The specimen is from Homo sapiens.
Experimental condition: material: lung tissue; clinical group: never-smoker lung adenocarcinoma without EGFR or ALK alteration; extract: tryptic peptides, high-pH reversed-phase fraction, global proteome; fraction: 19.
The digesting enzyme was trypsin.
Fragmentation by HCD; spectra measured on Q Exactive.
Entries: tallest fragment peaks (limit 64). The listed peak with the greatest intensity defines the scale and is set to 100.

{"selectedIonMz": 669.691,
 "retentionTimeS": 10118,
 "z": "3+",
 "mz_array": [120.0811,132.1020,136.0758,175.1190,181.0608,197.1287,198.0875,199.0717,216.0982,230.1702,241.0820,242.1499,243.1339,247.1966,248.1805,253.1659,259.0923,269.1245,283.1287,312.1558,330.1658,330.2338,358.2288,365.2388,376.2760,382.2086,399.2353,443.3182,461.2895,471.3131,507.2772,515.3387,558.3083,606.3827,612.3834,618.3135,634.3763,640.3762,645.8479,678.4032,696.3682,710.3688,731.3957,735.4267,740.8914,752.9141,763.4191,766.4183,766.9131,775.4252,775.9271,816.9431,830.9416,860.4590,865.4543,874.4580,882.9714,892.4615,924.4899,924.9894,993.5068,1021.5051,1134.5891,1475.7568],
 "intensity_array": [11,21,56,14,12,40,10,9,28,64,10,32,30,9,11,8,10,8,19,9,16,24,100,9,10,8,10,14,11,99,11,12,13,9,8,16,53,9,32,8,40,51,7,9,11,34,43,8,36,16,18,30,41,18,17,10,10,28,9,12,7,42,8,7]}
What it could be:
* [TMT6plex]-QLYEEEIRELQSQI 99%
Molecular formula: C85[13C]4H144N21[15N]O30 | Monoisotopic mass: 2006.0523 Da | Bond coverage: 13 of 13 | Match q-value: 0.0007 | Source protein: Keratin, type II cytoskeletal 8 (KRT8, P05787) | Species: Homo sapiens | Cleavage: one end was not made by the enzyme
Peak annotations: y1 (132.1020), imm(Y) (136.0758), internal-QS-H2O (198.0875), internal-QS (216.0982), whole tag (230.1702), internal-EE-H2O (241.0820), y2-H2O (242.1499), y2-NH3 (243.1339), internal-EE (259.0923), y3-NH3 (330.1658), a1 (330.2338), b1 (358.2288), internal-EIR (399.2353), a2 (443.3182), b2 (471.3131), y9++ (558.3083), a3 (606.3827), b3 (634.3763), b8++ (645.8479), b9++ (710.3688), a4 (735.4267), b4 (763.4191), b10++ (766.9131), b11++ (830.9416), b12-H2O++ (865.4543), b12++ (874.4580), b5 (892.4615), a6 (993.5068), b6 (1021.5051), b7 (1134.5891)